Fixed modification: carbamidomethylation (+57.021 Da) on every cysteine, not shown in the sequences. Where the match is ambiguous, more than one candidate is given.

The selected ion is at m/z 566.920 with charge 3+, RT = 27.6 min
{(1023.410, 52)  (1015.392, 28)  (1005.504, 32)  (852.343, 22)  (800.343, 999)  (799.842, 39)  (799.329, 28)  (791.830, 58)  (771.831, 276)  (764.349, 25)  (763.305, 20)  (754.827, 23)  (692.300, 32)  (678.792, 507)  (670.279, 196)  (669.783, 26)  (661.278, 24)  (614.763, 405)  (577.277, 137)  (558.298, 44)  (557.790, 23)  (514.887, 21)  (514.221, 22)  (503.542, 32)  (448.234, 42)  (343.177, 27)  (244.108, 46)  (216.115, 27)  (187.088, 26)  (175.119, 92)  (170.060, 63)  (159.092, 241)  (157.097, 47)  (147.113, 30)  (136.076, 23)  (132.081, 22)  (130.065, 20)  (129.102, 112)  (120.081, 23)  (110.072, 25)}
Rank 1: VGWQGRYCDECIR
How sure: near certain, 99%
Next best: none close
Matched intensity: 85%
Bonds covered: 9 of 12
Measured neutral mass: 1697.738 Da
Residues whose order the peaks leave open: G5-R6, Y7-C8, C11-I12
Peak identities: 129.102 = a2, 136.076 = immonium Y, 157.097 = b2, 159.092 = immonium W, 175.119 = y1, 216.115 = int(GW-CO), 244.108 = int(GW), 343.177 = b3, 448.234 = y3, 514.887 = y11+++, 577.277 = y4, 614.763 = y9++, 669.783 = y10-H2O++, 670.279 = y10-NH3++, 678.792 = y10++, 692.300 = y5, 771.831 = y11++, 791.830 = y12-NH3++, 800.343 = y12++, 1015.392 = y7

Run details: Conditions of this sample: run type: standard. Peptide fragmentation: HCD. Origin: chemical peptide synthesis.